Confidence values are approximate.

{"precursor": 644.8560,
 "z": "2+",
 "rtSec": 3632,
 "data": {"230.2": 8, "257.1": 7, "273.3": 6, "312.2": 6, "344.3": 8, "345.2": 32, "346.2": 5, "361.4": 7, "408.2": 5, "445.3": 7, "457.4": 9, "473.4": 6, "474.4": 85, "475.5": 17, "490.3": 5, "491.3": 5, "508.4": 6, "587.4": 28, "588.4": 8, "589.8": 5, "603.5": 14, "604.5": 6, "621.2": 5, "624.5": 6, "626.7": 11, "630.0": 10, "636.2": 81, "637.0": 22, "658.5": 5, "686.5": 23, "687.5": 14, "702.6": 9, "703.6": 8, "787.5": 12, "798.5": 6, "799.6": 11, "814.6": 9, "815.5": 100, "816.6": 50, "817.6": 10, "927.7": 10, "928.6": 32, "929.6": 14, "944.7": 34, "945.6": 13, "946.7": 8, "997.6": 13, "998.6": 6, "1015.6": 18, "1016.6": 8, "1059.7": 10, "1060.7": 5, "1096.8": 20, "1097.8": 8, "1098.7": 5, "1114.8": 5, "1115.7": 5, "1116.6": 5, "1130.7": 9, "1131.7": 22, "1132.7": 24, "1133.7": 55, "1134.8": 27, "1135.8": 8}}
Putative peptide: [TMT6plex]-DQNVELSVR [0.99]
Formula: C51[13C]4H94N15[15N]O19; Calculated monoisotopic mass: 1287.6986 Da; Precursor mass error: -0.9 ppm; Explained intensity: 64%; Backbone bonds with an ion: 8 of 8; Protein match: Large ribosomal subunit protein uL4 (rplD, Q31L08); Location: 162-170
Peak labels: 344.3 -> y3-NH3, 345.2 -> b1, 361.4 -> y3, 445.3 -> a2, 457.4 -> y4-NH3, 473.4 -> b2, 474.4 -> y4, 475.5 -> y4 isotope, 587.4 -> b3, 588.4 -> b3 isotope, 603.5 -> y5, 604.5 -> y5 isotope, 636.2 -> p-H2O(2+), 658.5 -> a4, 686.5 -> b4, 702.6 -> y6, 787.5 -> a5, 799.6 -> y7-NH3, 815.5 -> b5, 816.6 -> y7, 817.6 -> y7 isotope, 928.6 -> b6, 929.6 -> b6 isotope, 944.7 -> y8, 945.6 -> y8 isotope, 997.6 -> b7-H2O, 1015.6 -> b7, 1016.6 -> b7 isotope, 1114.8 -> b8

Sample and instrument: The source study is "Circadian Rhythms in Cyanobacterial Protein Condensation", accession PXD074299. Origin (species): Synechococcus elongatus PCC 7942 = FACHB-805. Sample conditions: strain: PCC 7942; time: dawn; extract: insoluble pellet fraction. Peptides were generated by digestion with trypsin. Recorded with CID fragmentation (instrument: Orbitrap Fusion Lumos). Fragment masses are of low resolution, good to about 0.5 m/z.